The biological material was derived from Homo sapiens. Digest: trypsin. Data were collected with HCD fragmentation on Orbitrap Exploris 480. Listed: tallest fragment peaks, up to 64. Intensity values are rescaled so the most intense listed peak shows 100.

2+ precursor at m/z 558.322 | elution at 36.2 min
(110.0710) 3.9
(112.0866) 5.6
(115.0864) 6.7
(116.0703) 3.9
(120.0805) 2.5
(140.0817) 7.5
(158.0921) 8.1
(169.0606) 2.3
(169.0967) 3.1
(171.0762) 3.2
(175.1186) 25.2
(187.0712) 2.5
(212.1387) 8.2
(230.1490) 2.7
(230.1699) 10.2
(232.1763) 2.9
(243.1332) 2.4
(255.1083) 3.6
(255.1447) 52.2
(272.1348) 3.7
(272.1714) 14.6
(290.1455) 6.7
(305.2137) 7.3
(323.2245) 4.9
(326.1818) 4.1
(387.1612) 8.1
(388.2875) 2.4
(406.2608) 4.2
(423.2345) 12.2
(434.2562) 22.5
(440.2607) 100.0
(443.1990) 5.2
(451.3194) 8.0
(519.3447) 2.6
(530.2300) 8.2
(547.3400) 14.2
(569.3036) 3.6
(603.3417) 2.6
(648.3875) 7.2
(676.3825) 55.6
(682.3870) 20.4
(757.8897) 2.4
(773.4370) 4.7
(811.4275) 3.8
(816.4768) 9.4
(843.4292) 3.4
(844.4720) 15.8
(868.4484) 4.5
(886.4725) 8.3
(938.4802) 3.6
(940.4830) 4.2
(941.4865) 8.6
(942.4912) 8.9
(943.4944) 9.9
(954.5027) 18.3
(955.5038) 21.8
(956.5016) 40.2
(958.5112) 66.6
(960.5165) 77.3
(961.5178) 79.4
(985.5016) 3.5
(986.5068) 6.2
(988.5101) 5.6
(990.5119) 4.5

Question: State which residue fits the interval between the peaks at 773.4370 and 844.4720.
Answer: The separation is 71.0350, consistent with alanine (A) at residue mass 71.0371.

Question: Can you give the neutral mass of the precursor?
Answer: 1114.629 Da, obtained as 2 × (m/z − 1.00728).

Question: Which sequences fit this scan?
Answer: (+304.21)-EIQ(+0.98)PAPR
Est. probability: 99%

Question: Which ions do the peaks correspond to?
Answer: 440.26 y4; 676.38 b3; 255.14 y2-NH3; 175.12 y1; 434.26 b1; 682.39 y6; 844.47 b5; 272.17 y2; 547.34 b2; 423.23 y4-NH3; 816.48 a5; 158.09 y1-NH3; 305.21 whole tag; 648.39 a3; 112.09 imm R-NH3; 773.44 b4; 406.26 a1; 326.18 y3-NH3; 569.30 y5; 169.10 PA internal; 519.34 a2; 243.13 IQ(+0.98) internal

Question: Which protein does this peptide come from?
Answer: Collagen alpha-1(VIII) chain (COL8A1, P27658), residues 92 to 98.

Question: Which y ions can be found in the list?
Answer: y1, y2, y4, y5 and y6.

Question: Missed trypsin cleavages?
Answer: None present.

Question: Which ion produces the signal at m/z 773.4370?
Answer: m/z 773.4370 is due to b4, that is, the first 4 residues (EIQP), charge 1+.